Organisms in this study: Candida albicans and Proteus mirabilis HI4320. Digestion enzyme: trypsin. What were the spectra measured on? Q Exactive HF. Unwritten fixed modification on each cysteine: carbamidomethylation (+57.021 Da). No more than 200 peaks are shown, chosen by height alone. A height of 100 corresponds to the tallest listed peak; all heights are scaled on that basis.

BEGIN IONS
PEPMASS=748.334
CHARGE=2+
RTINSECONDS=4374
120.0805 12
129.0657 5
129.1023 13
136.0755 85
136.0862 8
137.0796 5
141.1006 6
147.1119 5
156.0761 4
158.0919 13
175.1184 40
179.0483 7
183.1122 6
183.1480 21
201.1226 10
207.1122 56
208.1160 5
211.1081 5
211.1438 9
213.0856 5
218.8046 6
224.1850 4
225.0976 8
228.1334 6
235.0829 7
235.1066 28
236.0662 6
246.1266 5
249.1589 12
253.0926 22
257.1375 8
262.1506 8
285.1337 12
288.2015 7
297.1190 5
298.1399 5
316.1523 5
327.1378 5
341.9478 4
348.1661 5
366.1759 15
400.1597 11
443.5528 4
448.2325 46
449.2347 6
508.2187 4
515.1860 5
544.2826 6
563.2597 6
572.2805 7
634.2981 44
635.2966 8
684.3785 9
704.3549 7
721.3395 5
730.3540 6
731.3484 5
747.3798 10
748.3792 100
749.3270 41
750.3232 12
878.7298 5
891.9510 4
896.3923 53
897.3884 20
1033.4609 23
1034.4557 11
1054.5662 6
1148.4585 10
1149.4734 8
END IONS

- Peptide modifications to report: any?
  No reportable modification.

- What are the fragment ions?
  - 175.1184: y1 +R
- 288.2015: y2 +L
- 448.2325: y3 +C
- 563.2597: y4 +D
- 634.2981: y5 +A
- 896.3923: y7 +FD
- 1033.4609: y8 +H
- 1148.4585: y9 +D
- 235.1066: b2 +AY
- 158.0919: y1-NH3
- 508.2187: y8-H2O++
- 207.1122: a2
- 225.0976: internal DH-CO
- 253.0926: internal DH
- 257.1375: internal HF-CO
- 285.1337: internal HF
- 366.1759: internal LDH
- 400.1597: internal DHF
- 515.1860: internal DHFD
- 120.0805: F immonium
- 136.0755: Y immonium
- 137.0796: Y immonium M+1
- 208.1160: a2 M+1
- 449.2347: y3 M+1
- 635.2966: y5 M+1
- 897.3884: y7 M+1
- 1034.4557: y8 M+1

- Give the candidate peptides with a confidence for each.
  1. AYLDHFDADCLR: 99%

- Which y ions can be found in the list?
  y1, y2, y3, y4, y5, y7, y8 and y9.

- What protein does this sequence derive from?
  Methionine--tRNA ligase (metG, B4ESY6, Proteus mirabilis), residues 345 to 356.